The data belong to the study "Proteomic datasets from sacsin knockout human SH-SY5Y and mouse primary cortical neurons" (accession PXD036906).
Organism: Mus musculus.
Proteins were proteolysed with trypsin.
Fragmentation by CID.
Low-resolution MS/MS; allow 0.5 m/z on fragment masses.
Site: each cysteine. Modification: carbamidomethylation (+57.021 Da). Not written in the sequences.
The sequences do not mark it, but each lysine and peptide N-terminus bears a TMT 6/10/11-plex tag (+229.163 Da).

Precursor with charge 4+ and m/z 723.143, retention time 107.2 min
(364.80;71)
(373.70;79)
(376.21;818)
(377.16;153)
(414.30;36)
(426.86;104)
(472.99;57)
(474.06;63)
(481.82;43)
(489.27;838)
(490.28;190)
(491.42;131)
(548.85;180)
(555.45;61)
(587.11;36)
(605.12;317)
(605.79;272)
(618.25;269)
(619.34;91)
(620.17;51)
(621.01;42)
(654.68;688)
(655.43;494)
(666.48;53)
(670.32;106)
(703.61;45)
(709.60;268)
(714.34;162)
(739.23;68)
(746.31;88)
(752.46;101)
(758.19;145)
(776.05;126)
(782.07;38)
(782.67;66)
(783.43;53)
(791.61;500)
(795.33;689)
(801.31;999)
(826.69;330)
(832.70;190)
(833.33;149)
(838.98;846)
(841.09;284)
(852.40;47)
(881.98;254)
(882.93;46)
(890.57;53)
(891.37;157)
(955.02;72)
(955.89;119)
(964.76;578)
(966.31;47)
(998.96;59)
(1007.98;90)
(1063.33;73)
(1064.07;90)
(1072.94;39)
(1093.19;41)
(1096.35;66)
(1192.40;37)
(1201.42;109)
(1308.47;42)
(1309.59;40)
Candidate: LAPEVLEDLVQNTEFSEQELK
Match confidence: secure, 99%
Modifications: only the fixed ones
Formula: C123[13C]8H211N27[15N]2O43
Matched intensity: 52%
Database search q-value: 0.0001
Source protein: Hippocalcin-like protein 4 (Hpcal4, Q8BGZ1)
Neutral mass: 2888.543 Da
Order taken from the database: L1-A2, P3-V5, Q11-N12
Interpreted peaks: 376.21 = y_1, 489.27 = y_2, 618.25 = y_3, 746.31 = y_4, 373.70 = y_4(2+), 481.82 = y_6(2+), 555.45 = y_7(2+), 670.32 = y_9(2+), 791.61 = y_11(2+), 841.09 = y_12(2+), 955.02 = y_14(2+), 414.30 = b_2, 739.23 = b_5, 852.40 = b_6, 426.86 = b_6(2+), 1096.35 = b_8, 548.85 = b_8(2+), 654.68 = b_10(2+), 776.05 = b_12(2+), 826.69 = b_13(2+), 891.37 = b_14(2+), 964.76 = b_15(2+), 1007.98 = b_16(2+), 1201.42 = b_19(2+), 881.98 = b_14-18(2+), 998.96 = b_16-18(2+), 377.16 = y_1+i, 490.28 = y_2+i, 619.34 = y_3+i